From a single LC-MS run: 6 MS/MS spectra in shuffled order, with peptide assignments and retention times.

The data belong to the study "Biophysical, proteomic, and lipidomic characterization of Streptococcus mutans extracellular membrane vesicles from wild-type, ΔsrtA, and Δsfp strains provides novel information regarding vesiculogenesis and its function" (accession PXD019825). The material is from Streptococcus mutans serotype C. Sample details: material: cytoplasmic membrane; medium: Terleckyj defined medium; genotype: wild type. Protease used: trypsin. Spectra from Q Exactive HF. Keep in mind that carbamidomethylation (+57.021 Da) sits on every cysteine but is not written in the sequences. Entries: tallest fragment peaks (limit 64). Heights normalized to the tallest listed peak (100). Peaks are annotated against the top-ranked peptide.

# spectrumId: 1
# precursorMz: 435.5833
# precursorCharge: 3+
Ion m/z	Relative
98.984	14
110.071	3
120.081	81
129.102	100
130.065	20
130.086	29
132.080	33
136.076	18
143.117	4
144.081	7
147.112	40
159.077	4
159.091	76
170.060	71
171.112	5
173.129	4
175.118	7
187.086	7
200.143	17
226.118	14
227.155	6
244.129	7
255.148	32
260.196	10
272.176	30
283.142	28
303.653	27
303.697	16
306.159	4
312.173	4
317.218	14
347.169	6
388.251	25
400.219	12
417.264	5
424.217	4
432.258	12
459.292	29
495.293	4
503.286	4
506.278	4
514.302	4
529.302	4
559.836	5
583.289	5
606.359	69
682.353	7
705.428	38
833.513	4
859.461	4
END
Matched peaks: {"y1 +K": 147.11, "y2 +L": 260.20, "y3 +G": 317.22, "y4 +A": 388.25, "y5 +A": 459.29, "y6 +F": 606.36, "y7 +V": 705.43, "y8 +K": 833.51, "y8(2+)": 417.26, "y10(2+) +GD": 503.29, "y11(2+) +L": 559.84, "y1-H2O": 129.10, "y1-NH3": 130.09, "b5-NH3": 583.29, "b6-NH3": 682.35, "a2": 272.18, "internal-LG-CO": 143.12, "internal-LG": 171.11, "internal-DK": 244.13, "internal-FAAG": 347.17, "internal-GDKV": 400.22, "imm(F)": 120.08, "imm(W)": 159.09}
Call: WLGDKVFAAGLK, 99%
RT (min): 71.9

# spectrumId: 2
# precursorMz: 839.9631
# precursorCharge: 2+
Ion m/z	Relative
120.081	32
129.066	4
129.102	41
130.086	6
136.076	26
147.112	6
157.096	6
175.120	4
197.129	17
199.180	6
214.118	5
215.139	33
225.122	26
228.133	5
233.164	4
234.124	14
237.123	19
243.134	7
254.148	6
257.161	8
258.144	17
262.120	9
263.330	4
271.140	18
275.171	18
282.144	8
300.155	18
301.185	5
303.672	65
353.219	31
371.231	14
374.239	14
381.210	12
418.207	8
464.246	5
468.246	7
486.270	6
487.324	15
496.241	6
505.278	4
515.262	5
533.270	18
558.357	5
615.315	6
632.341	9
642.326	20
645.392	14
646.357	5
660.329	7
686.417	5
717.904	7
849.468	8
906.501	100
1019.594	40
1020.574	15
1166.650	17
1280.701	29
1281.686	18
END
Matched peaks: {"y1 +K": 147.11, "y2 +Q": 275.17, "y3 +V": 374.24, "y4 +L": 487.32, "y5 +A": 558.36, "y6 +S": 645.39, "y8 +GF": 849.47, "y9 +G": 906.50, "y10 +I": 1019.59, "y11 +F": 1166.65, "y12 +N": 1280.70, "b2 +EI": 243.13, "b3 +G": 300.16, "b6 +VNF": 660.33, "y1-H2O": 129.10, "y1-NH3": 130.09, "y2-H2O": 257.16, "y2-NH3": 258.14, "y12-NH3(2+)": 632.34, "b2-H2O": 225.12, "b3-H2O": 282.14, "b4-H2O": 381.21, "b5-NH3": 496.24, "b6-H2O": 642.33, "a2": 215.14, "internal-GV": 157.10, "internal-VN": 214.12, "internal-VQ": 228.13, "internal-NF-CO": 234.12, "internal-NF": 262.12, "internal-GVN": 271.14, "internal-SALV": 371.23, "internal-GVNF": 418.21, "imm(F)": 120.08}
Call: EIGVNFIGGFSALVQK, 99%
RT (min): 114.1

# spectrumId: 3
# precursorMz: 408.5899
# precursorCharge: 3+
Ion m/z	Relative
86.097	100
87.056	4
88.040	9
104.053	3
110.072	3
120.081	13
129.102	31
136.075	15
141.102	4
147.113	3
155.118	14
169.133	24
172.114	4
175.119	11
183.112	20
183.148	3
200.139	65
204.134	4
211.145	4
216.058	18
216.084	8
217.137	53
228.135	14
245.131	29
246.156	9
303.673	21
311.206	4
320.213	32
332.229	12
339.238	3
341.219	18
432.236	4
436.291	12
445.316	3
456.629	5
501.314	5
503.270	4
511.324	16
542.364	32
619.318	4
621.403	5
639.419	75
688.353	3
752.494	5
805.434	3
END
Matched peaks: {"y1 +K": 147.11, "y2 +G": 204.13, "y3 +K": 332.23, "y4 +L": 445.32, "y5 +P": 542.36, "y6 +P": 639.42, "y6(2+)": 320.21, "y7 +I": 752.49, "b2 +NL": 228.14, "b3 +L": 341.22, "y1-H2O": 129.10, "a1": 87.06, "a2": 200.14, "internal-IP-CO": 183.15, "internal-IP": 211.15, "internal-LM-CO": 217.14, "internal-LM": 245.13, "internal-PLK": 339.24, "internal-PPLK": 436.29, "imm(L/I)": 86.10, "imm(M)": 104.05}
Call: NLLMIPPLKGK, 99%
RT (min): 61.8

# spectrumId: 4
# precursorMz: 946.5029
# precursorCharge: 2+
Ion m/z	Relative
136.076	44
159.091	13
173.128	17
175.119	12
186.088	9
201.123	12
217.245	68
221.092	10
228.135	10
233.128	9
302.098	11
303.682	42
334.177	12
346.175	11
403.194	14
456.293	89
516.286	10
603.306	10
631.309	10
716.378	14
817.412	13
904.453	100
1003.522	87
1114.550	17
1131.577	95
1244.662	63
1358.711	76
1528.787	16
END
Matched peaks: {"y1 +R": 175.12, "y4 +PAL": 456.29, "y6 +ME": 716.38, "y7 +T": 817.41, "y8 +S": 904.45, "y9 +V": 1003.52, "y10 +Q": 1131.58, "y11 +L": 1244.66, "y12 +N": 1358.71, "y14 +GL": 1528.79, "b2 +SL": 201.12, "y10-NH3": 1114.55, "b3-H2O": 346.18, "b4-H2O": 403.19, "b5-H2O": 516.29, "b6-NH3": 631.31, "a2": 173.13, "internal-YG": 221.09, "internal-LN": 228.14, "internal-LYG": 334.18, "imm(Y)": 136.08}
Call: SLYGLNLQVSTMEPALR, 99%
RT (min): 99.6

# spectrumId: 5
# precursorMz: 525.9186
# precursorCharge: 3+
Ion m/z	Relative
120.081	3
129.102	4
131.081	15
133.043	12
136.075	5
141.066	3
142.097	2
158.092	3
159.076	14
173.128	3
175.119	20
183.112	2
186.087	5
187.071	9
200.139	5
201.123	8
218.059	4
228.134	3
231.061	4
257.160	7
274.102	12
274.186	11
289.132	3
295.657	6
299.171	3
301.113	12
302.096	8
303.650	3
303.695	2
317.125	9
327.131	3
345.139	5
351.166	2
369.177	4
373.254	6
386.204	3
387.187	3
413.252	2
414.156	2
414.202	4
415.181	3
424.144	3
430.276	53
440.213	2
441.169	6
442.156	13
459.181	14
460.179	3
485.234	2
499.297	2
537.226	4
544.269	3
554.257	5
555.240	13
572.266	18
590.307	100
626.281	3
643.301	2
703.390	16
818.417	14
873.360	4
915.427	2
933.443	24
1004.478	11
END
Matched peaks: {"y1 +R": 175.12, "y2 +V": 274.19, "y3 +V": 373.25, "y4 +G": 430.28, "y5 +C": 590.31, "y5(2+)": 295.66, "y6 +I": 703.39, "y7 +D": 818.42, "y8 +D": 933.44, "y9 +A": 1004.48, "b2 +SA": 159.08, "b3 +D": 274.10, "b4 +A": 345.14, "b5 +N": 459.18, "b6 +I": 572.27, "b7 +A": 643.30, "b9 +DD": 873.36, "y1-NH3": 158.09, "y2-NH3": 257.16, "y4-NH3": 413.25, "y8-H2O": 915.43, "b2-H2O": 141.07, "b4-H2O": 327.13, "b5-H2O": 441.17, "b5-NH3": 442.16, "b6-H2O": 554.26, "b6-NH3": 555.24, "b7-NH3": 626.28, "a2": 131.08, "a6": 544.27, "internal-AN": 186.09, "internal-AD": 187.07, "internal-NI-CO": 200.14, "internal-CG": 218.06, "internal-NI": 228.13, "internal-DD": 231.06, "internal-ANI": 299.17, "internal-DAN": 301.11, "internal-ADD": 302.10, "internal-CGV": 317.13, "internal-IADD": 415.18, "imm(C(cam))": 133.04}
Call: SADANIADDICGVVR, 99%
RT (min): 75.8

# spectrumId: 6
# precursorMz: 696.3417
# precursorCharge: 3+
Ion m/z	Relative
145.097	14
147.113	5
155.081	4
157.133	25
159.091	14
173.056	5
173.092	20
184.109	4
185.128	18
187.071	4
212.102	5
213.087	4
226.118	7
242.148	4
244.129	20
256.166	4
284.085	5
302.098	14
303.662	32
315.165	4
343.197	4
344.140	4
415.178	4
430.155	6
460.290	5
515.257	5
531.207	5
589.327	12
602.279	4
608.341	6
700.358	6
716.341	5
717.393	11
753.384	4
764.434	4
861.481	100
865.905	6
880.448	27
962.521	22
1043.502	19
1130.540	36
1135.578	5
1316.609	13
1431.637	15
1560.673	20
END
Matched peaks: {"y1 +K": 147.11, "y4 +NAK": 460.29, "y5 +E": 589.33, "y6 +Q": 717.39, "y7 +Y": 880.45, "y8 +Y": 1043.50, "y9 +S": 1130.54, "y10 +W": 1316.61, "y11 +D": 1431.64, "y11(2+)": 716.34, "y12 +E": 1560.67, "y14(2+) +AV": 865.91, "b2 +LA": 185.13, "y6-NH3": 700.36, "b8-H2O": 753.38, "a2": 157.13, "internal-AT-CO": 145.10, "internal-AT-H2O": 155.08, "internal-AT": 173.09, "internal-ATA-H2O": 226.12, "internal-AAV": 242.15, "internal-ATA": 244.13, "internal-ATAA": 315.17, "internal-TAAV": 343.20, "internal-AVED": 415.18, "imm(W)": 159.09}
Call: LATAAVEDWSYYQENAKK, 99%
Probable co-eluting peptide: DGEQTPGVNFSIK [z=2] - b2 173.06, b3 302.10, b4 430.16, y5 608.34, y8 861.48, y9 962.52
RT (min): 61.3